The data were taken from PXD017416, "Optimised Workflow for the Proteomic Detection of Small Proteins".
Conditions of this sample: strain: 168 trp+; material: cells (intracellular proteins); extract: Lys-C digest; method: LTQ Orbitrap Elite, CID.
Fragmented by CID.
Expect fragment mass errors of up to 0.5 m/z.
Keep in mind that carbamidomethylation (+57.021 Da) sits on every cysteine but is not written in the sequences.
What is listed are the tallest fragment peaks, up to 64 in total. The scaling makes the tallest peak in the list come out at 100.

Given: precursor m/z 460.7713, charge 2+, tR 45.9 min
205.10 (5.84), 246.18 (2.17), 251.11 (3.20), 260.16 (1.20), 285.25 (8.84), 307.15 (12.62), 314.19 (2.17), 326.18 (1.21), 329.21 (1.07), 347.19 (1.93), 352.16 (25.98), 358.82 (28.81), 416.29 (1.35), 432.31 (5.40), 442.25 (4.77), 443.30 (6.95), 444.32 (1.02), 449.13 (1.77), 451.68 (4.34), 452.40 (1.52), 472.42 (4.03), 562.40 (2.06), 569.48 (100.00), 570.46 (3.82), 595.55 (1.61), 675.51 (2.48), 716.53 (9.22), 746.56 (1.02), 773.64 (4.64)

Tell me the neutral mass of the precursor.
Multiplying (m/z − 1.00728) by 2 gives a neutral mass of 919.528 Da.

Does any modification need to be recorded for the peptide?
No, there is none to report.

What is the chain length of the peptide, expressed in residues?
The peptide has 8 residues.

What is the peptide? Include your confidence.
1. FGFPLIAR | 99%

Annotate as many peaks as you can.
205.10 (b2), 246.18 (y2), 285.25 (y5 2+), 352.16 (b3), 358.82 (y6 2+), 432.31 (b4-NH3), 472.42 (y4), 562.40 (b5), 569.48 (y5), 570.46 (y5 M+1), 675.51 (b6), 716.53 (y6), 773.64 (y7)

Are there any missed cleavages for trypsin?
No missed cleavages.

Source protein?
Putative sensory transducer protein YfmS (yfmS, O06477), residues 87 to 94.

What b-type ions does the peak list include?
b2, b3, b5 and b6.

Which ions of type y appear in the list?
y2, y4, y5, y6 and y7.